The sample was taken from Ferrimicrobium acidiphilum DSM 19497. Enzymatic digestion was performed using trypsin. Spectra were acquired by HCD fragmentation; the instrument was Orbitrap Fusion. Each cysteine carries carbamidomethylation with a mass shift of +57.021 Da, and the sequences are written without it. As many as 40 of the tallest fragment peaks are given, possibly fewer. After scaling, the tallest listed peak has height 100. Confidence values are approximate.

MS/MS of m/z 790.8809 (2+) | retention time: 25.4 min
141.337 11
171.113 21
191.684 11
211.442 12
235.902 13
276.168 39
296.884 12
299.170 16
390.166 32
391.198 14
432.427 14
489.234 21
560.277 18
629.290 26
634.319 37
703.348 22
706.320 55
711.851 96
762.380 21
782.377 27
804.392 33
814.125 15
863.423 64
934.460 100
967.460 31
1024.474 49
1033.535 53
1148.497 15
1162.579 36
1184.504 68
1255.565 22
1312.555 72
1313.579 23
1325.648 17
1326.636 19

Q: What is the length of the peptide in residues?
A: The peptide has 15 residues.

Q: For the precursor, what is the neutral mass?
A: Using (m/z − 1.00728) × 2, the mass is 1579.747 Da.

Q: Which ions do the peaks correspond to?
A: 276.168 y2 +TR, 391.198 y3 +N[Deamidated], 634.319 y6 +GSV, 762.380 y7 +Q, 863.423 y8 +T, 934.460 y9 +A, 1033.535 y10 +V, 1162.579 y11 +E, 1325.648 y12 +Y, 711.851 y13(2+) +P, 560.277 y5-NH3, 703.348 y13-NH3(2+), 629.290 b6-H2O, 782.377 prec-NH3(2+), 171.113 VA internal, 390.166 PYE internal, 489.234 PYEV internal

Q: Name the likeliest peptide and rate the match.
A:
* GTPYEVATQGSVN[Deamidated]TR (firm)